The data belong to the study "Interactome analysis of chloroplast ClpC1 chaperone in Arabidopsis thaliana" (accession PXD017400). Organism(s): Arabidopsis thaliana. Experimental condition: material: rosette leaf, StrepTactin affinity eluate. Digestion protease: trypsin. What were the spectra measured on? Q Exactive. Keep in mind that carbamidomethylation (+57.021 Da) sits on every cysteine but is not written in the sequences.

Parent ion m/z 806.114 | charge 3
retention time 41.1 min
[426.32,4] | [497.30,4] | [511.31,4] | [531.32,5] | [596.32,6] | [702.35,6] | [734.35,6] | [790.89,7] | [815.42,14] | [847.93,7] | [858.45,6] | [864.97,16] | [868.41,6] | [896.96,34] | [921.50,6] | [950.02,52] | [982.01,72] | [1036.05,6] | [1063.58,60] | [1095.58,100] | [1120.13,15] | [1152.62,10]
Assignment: ILGGIGIVILSTSQGIM[Oxidation]TDREAR - probable
Cleavages seen: 6 of 22
Source protein: Small ribosomal subunit protein uS8c (rps8, P56801)
Position in protein: 99-121
Species: Arabidopsis thaliana
Order not fixed by the main ion series: G3-I5, V8-I9, S11-R23
Peak labels:
- 511.31: b6
- 702.35: y13-CH4SO²⁺
- 734.35: y13²⁺
- 790.89: y14²⁺
- 864.97: y16-CH4SO²⁺
- 896.96: y16²⁺
- 950.02: y18-CH4SO²⁺
- 982.01: y18²⁺
- 1063.58: y21-CH4SO²⁺
- 1095.58: y21²⁺